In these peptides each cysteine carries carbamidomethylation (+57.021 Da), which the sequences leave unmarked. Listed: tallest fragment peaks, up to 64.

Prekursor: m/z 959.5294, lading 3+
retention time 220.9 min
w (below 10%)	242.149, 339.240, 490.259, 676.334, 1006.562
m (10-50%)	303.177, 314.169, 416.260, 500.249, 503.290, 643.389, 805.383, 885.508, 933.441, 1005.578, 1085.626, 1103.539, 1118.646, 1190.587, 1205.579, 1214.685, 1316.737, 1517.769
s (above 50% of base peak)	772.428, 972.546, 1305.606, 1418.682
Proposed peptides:
#1 AVAPLKPAADAIQLDSTELSIEQVLQR (prob. 0.90)
PTMs: none; Chemical formula: C126H214N34O42; Monoisotopic mass: 2875.5655 Da; Mass error: +0.3 ppm; Intensity explained: 54%; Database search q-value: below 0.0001; Order not fixed by the main ion series: A1-A3, P4-A11, Q13-L14, D15-T17, Q23-V24, Q26-R27
Annotation: 303.177 (y2) | 416.260 (y3) | 643.389 (y5) | 772.428 (y6) | 885.508 (y7) | 972.546 (y8) | 1085.626 (y9) | 1214.685 (y10) | 1517.769 (y13) | 242.149 (b3) | 1005.578 (b11) | 503.290 (b11²⁺) | 1118.646 (b12) | 339.240 (internal-PLK)
Another precursor seems to contribute: LAEWLDSGLQEWDISR (2+, m/z 959.47): 314.169 (b3) | 490.259 (y4) | 500.249 (b4) | 676.334 (y5) | 805.383 (y6) | 933.441 (y7) | 1103.539 (y9) | 1305.606 (y11) | 1418.682 (y12)

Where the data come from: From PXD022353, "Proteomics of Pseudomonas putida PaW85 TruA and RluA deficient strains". Sample source (organism): Pseudomonas putida KT2440. Experimental condition: strain: PaW85 (KT2440 isogenic); material: whole cells; genotype: truA deletion; medium: M9 glucose + casamino acids; time: mid-log phase. The digestion used trypsin. The instrument in this experiment was LTQ Orbitrap XL.